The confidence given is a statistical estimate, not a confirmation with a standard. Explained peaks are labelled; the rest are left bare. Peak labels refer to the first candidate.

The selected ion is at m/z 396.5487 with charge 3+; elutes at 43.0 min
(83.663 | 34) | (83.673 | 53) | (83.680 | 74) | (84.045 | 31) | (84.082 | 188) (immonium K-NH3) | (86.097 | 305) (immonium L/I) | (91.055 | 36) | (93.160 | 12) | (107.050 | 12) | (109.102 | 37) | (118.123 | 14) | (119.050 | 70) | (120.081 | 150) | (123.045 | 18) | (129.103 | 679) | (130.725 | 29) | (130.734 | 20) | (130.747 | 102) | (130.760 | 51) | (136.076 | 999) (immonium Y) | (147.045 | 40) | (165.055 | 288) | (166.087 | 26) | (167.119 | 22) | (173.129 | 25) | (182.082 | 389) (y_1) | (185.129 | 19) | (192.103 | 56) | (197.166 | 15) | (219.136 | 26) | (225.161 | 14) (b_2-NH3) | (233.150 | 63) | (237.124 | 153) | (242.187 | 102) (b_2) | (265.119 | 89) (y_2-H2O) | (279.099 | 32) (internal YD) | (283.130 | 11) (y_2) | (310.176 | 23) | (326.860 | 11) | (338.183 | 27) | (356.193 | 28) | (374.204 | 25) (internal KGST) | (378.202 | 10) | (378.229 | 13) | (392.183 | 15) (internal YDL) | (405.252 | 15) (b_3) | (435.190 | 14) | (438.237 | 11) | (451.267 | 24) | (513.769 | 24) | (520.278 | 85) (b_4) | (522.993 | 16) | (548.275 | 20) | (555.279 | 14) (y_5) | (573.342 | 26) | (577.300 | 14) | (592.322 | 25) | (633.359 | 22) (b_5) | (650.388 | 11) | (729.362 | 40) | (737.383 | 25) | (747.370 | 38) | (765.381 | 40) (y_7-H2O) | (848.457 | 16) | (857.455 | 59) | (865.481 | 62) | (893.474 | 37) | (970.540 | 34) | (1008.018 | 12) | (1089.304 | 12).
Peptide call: IKYDLKGSTY 0.98
Formula: C55H86N12O17
Theoretical neutral mass: 1186.6234 Da

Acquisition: The sample was obtained from Homo sapiens. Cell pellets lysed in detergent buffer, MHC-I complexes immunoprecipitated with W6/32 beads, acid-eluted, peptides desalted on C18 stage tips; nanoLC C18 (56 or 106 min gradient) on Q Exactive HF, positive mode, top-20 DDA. Enzyme: none (no digestion step). Spectra were acquired on Q Exactive HF.